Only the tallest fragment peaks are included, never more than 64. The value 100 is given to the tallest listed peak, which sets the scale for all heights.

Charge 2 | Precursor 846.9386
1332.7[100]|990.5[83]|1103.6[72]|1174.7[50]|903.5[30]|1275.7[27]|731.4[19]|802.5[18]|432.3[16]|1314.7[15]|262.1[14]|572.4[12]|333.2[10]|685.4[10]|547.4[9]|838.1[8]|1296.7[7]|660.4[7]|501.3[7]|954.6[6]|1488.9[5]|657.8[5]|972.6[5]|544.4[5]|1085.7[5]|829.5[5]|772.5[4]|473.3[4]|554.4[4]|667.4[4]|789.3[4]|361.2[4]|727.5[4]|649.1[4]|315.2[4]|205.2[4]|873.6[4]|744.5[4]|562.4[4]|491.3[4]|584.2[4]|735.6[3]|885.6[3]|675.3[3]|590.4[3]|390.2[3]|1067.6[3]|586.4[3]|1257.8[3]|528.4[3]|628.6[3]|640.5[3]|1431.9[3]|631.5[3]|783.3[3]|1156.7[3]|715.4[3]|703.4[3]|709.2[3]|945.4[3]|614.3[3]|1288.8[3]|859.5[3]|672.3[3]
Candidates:
* GFGVGTALSTAALDWAR: 99%
Calculated monoisotopic mass: 1691.8631 Da; Mass error: -0.3 ppm; Intensity explained: 84%; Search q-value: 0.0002; Residues the ladder does not order: G1-F2, W15-R17
Marked peaks:
mz,ion
1332.7,y13
990.5,y9
1103.6,y10
1174.7,y11
903.5,y8
1275.7,y12
731.4,y6
802.5,y7
432.3,y3
1314.7,y13-18
262.1,b3
572.4,b7-18
333.2,a4
685.4,b8-18
547.4,y4
838.1,precursor-18^2+
660.4,y5
501.3,b6-18
1488.9,y15
972.6,y9-18
1085.7,y10-18
772.5,b9-18
361.2,b4
205.2,b2
873.6,b10-18
562.4,a7
491.3,a6
885.6,y8-18
590.4,b7
390.2,a5
1257.8,y12-18
1431.9,y14
1156.7,y11-18
703.4,b8

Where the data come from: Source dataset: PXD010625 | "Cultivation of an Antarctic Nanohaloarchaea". Experimental condition: run type: fraction series; organism: Candidatus Nanohaloarchaeum antarcticus with Halorubrum lacusprofundi (enrichment co-culture); material: cells (whole cell protein extract); extract: SDS-PAGE gel slice, in-gel trypsin digest; fraction: gel slice 52-95 kDa. The proteins underwent trypsin digestion. Instrument of acquisition: Orbitrap Fusion Lumos. Expect fragment mass errors of up to 0.5 m/z.